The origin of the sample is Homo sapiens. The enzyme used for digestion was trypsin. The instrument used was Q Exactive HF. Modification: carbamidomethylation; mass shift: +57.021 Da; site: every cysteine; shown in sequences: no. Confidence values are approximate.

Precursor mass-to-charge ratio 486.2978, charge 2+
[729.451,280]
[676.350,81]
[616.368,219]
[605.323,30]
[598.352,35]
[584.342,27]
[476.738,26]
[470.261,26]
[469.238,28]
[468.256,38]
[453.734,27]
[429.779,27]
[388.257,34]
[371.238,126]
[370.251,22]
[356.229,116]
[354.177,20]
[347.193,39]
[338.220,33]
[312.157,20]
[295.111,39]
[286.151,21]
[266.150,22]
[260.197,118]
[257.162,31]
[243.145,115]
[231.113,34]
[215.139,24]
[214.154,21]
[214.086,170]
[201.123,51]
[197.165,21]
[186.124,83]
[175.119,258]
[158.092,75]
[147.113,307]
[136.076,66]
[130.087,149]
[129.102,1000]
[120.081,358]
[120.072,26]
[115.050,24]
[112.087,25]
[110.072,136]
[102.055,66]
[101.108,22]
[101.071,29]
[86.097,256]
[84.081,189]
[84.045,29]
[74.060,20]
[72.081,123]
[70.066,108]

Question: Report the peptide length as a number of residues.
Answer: 9 residues.

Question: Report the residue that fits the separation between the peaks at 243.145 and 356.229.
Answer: The separation is 113.084, consistent with leucine or isoleucine (L/I) at residue mass 113.084.

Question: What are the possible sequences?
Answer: GGKIEVQLK (0.99)

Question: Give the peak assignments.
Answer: y1-H2O (129.102), y1 (147.113), y6 (729.451), imm L/I (86.097), y5 (616.368), imm K-NH3 (84.081), y1-NH3 (130.087), imm V (72.081), y2 (260.197), b4 (356.229), b3 (243.145), imm E (102.055), y5-H2O (598.352), y3 (388.257), b4-H2O (338.220), imm Q (101.071), imm E-H2O (84.045), b6 (584.342), internal IEVQ (470.261), b2 (115.050), imm K (101.108)